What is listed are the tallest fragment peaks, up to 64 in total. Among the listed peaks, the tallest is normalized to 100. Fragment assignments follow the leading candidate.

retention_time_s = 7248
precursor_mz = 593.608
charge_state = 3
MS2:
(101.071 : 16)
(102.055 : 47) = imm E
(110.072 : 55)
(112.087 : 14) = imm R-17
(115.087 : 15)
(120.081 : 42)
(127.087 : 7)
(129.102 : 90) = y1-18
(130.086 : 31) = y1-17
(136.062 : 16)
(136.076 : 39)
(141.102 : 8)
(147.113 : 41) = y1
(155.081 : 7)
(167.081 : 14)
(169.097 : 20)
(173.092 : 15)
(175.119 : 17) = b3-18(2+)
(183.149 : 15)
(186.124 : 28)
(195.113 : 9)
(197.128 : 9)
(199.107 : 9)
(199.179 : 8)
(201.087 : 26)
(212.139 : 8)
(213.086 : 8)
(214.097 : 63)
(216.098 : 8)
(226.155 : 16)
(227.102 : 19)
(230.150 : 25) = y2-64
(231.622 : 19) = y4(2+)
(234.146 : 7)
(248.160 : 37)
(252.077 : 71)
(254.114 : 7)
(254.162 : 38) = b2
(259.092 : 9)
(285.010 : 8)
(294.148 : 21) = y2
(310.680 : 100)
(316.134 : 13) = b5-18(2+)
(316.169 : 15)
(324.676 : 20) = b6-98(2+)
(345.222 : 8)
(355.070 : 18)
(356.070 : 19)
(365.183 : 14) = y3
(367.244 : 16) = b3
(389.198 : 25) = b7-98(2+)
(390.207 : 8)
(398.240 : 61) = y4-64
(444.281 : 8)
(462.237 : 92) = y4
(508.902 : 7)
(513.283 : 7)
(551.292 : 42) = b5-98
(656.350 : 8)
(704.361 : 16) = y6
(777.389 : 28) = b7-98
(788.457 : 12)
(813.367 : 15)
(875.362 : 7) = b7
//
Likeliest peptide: RPLDS[Phospho]PEAEELPAM[Oxidation]K
Conf.: confident
Calculated mass: 1777.7958 Da
Bond coverage: 8 of 14
Protein: Transcription initiation factor TFIID subunit 3 (TAF3, Q5VWG9)
Location: 179-193
Taxon: Homo sapiens
Measured neutral mass: 1777.802 Da

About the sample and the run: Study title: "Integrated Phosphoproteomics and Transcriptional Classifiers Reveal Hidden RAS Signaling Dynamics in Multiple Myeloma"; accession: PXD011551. This sample is of Homo sapiens origin. The peptides come from proteins digested with trypsin. Instrument and fragmentation method: Q Exactive Plus, HCD.